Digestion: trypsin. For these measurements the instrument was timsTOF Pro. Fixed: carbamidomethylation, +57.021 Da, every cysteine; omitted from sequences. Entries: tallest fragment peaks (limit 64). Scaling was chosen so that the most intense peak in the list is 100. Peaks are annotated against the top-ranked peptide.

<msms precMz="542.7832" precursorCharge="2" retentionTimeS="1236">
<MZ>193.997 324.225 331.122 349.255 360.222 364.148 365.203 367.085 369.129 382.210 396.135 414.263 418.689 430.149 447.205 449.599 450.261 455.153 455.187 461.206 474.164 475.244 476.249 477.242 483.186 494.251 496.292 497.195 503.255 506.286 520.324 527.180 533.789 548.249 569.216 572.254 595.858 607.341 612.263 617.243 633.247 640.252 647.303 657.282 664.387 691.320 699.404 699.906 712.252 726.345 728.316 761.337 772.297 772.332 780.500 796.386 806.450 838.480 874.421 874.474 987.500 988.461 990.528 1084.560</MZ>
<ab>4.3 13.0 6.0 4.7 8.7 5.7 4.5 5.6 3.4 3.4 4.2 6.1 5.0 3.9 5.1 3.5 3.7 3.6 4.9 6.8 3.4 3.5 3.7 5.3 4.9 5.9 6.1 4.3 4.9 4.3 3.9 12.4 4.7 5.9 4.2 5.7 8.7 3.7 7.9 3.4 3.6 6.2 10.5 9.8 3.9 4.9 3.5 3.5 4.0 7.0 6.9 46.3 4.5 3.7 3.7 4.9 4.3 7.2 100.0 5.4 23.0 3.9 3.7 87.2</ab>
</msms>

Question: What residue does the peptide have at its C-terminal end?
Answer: K = lysine.

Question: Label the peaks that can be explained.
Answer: 360.22 -> y4, 475.24 -> y5 +D, 647.30 -> y7 +GD, 761.34 -> y8 +N, 874.42 -> y9 +L, 987.50 -> y10 +I, 494.25 -> y10++, 324.23 -> b3 +PIL, 796.39 -> b8, 572.25 -> y6-H2O, 1084.56 -> p

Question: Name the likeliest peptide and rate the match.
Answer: PILNGDDAAAK
Confidence in the match: 99%

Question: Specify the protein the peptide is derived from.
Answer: Valine--tRNA ligase (valS, Q9A8N3), residues 678 to 688.